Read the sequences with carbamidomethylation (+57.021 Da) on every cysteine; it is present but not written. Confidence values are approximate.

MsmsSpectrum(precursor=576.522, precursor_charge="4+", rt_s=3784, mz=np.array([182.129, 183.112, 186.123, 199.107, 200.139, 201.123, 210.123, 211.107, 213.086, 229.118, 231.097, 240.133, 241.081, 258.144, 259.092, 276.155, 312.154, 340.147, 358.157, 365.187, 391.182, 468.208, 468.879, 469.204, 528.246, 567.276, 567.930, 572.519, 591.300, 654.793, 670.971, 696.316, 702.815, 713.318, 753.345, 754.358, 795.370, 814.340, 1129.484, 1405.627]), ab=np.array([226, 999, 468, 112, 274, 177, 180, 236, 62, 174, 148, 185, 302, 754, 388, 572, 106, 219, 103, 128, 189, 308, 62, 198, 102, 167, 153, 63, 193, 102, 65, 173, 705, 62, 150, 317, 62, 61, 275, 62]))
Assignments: y2 at 276.155, y3 at 391.182, y5 at 591.300, y6 at 754.358, y12^2 at 702.815, y12^3 at 468.879, y14^2 at 795.370, y2-H2O at 258.144, b2-H2O at 210.123, b2-NH3 at 211.107, b3-NH3 at 340.147, b4-H2O at 468.208, b5-H2O at 567.276, b6-H2O at 696.316, b7-H2O at 753.345, a2 at 200.139, SI-H2O internal at 183.112, GK internal at 186.123, PT internal at 199.107, SI internal at 201.123, TE-H2O internal at 213.086, VE internal at 229.118, TE internal at 231.097, EE-H2O internal at 241.081, EE internal at 259.092, VEE internal at 358.157
Likeliest peptide: QVEEVEGKPTEEGHYSIDEK (strong, 90%)
Modified residues: none
Molecular formula: C98H151N25O39
Theoretical neutral mass: 2302.0601 Da
Share of listed intensity explained: 81%
Cleavages seen: 6 of 19
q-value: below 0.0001
Protein: Protein translocase subunit SecA (secA, Q9LCT3)
Residues: 249-268
Species: Pseudomonas aeruginosa
Precursor neutral mass: 2302.059 Da

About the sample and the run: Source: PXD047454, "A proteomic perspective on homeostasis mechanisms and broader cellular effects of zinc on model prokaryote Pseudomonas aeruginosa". This one is from Pseudomonas aeruginosa PAO1. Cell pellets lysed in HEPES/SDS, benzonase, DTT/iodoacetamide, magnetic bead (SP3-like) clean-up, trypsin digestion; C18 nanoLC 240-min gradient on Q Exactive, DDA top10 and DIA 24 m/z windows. Conditions of this sample: material: cells; medium: M9 minimal medium; time: 16 h (mid-log phase). For digestion, trypsin was used. Which instrument? Q Exactive.